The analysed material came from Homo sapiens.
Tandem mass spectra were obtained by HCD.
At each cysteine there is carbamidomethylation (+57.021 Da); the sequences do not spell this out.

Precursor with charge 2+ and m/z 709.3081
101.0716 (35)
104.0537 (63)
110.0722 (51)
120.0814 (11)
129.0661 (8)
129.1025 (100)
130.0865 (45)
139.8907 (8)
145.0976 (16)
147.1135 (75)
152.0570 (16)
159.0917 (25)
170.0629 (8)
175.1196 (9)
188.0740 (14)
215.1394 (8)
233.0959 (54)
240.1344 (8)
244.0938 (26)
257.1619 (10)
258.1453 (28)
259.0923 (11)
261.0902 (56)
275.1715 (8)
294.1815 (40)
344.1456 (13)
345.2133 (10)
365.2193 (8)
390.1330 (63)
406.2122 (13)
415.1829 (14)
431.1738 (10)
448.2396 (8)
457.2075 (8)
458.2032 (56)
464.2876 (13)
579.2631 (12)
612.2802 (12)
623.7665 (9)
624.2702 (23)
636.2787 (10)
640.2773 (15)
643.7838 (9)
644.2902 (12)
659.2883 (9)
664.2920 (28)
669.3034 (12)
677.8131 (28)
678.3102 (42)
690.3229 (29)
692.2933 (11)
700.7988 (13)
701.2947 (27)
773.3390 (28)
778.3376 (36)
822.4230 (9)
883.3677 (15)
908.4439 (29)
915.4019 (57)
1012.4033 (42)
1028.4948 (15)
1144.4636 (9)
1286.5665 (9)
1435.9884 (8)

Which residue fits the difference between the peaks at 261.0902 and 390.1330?
For a gap of 129.0428, the match is glutamate (E), with residue mass 129.0426.

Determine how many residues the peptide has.
Its length is 11 residues.

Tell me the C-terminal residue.
That is lysine (K).

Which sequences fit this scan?
1. MEELHNQ[Deamidated]EMQK, probability 90%
2. MEELHN[Deamidated]QEMQK, probability 5%

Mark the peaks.
129.10 is y1-H2O; 147.11 is y1; 390.13 is b3; 104.05 is imm. M; 915.40 is y7; 261.09 is b2; 458.20 is y7 2+; 233.10 is a2; 110.07 is imm. H; 130.09 is y1-NH3; 1012.40 is b8; 778.34 is y6; 101.07 is imm. Q; 258.15 is y2-NH3; 664.29 is y5; 244.09 is int(NQ[Deamidated]); 883.37 is b7; 1028.49 is y8; 640.28 is b5; 406.21 is y3; 700.80 is parent-NH3 2+; 644.29 is y10 2+ isotope; 612.28 is a5; 579.26 is y9 2+; 259.09 is int(EE); 257.16 is y2-H2O; 643.78 is y10 2+; 1286.57 is y10; 275.17 is y2

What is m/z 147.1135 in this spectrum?
The peak at m/z 147.1135 is y1: the last residue (K), charge 1+.

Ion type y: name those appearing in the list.
y1, y2, y3, y5, y6, y7, y8, y9 and y10.

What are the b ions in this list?
b2, b3, b5, b7 and b8.

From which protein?
Splicing factor, proline- and glutamine-rich (SFPQ, P23246), residues 549 to 559.